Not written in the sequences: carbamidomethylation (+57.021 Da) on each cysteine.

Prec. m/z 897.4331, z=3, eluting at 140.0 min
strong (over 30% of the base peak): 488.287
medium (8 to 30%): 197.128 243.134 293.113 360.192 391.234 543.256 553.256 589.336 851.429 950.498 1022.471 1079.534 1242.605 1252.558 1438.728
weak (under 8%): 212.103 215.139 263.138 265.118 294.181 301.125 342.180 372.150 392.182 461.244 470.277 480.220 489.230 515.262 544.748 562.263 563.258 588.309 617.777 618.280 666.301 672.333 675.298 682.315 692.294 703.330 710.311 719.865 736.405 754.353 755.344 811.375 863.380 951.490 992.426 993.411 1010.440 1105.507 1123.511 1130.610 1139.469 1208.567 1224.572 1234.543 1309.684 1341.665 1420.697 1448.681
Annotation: 294.181 y2, 391.234 y3, 488.287 y4, 589.336 y5, 736.405 y6, 851.429 y7, 950.498 y8, 1079.534 y9, 1242.605 y10, 1341.665 y11, 1438.728 y12, 719.865 y12²⁺, 1224.572 y21²⁺, 243.134 b2, 543.256 b4, 754.353 b6, 811.375 b7, 1022.471 b9, 1123.511 b10, 562.263 b10²⁺, 1252.558 b11, 1448.681 b13, 470.277 y4-H2O, 360.192 y6-NH3²⁺, 1105.507 b10-H2O, 553.256 b10-H2O²⁺, 1234.543 b11-H2O, 617.777 b11-H2O²⁺, 666.301 b12-H2O²⁺, 215.139 a2, 515.262 a4, 197.128 int(PV), 212.103 int(PN), 263.138 int(VY), 265.118 int(EY-CO), 293.113 int(EY), 342.180 int(PPF), 392.182 int(VYE), 480.220 int(PNGPN), 703.330 int(PVYEVD), 618.280 b11-H2O²⁺ isotope
Best hit: IEYHPNGPNTEPVYEVDFTPPFK
Reliability: near certain
Calculated mass: 2689.2700 Da; Explained intensity: 84%; Protein: Lysine--tRNA ligase (kars-1, Q22099); Observed mass: 2689.277 Da

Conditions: Species listed for the study: Caenorhabditis elegans and Homo sapiens. enzyme=trypsin. For these measurements the instrument was Q Exactive HF and fragmentation was done by HCD.